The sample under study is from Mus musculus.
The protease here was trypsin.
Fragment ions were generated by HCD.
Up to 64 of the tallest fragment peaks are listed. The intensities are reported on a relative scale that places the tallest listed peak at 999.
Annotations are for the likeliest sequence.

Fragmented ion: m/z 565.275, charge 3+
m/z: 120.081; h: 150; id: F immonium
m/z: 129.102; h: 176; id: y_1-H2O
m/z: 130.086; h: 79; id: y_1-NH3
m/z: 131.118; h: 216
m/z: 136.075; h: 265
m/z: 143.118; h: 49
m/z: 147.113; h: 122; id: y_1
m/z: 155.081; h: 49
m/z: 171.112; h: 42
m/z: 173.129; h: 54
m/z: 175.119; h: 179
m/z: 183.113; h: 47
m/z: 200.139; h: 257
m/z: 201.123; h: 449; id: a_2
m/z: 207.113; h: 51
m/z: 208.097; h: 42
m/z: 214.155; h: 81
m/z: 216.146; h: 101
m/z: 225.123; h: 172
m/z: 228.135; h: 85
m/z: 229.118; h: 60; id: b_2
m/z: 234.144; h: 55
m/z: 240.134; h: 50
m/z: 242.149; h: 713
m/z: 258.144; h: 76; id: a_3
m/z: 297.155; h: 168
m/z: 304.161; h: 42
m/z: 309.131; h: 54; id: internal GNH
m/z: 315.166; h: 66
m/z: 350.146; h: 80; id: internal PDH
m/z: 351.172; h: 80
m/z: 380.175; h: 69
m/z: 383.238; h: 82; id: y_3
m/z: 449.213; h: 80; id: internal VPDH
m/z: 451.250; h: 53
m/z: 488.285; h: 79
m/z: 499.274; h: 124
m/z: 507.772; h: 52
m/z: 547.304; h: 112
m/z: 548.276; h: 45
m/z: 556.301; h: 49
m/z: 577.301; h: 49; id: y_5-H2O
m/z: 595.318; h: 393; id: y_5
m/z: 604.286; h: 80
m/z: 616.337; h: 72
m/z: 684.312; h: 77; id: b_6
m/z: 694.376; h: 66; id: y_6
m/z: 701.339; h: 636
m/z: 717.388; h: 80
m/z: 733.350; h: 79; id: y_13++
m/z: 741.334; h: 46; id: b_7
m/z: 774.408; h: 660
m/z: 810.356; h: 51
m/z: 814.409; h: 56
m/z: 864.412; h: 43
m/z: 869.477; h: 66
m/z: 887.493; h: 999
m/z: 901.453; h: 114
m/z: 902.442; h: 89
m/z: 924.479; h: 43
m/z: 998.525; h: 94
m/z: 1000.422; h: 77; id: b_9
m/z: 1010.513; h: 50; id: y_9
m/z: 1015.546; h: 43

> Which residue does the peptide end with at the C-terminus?
Residue: lysine (K).

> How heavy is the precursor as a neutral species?
A neutral mass of 1692.803 Da follows from (m/z − 1.00728) × 3.

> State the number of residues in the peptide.
15 residues.

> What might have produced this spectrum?
DIGNHFGC[Carbamidomethyl]VVPDHVK 99%

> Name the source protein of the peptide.
NACHT, LRR and PYD domains-containing protein 6 (Nlrp6, Q91WS2), residues 556 to 570.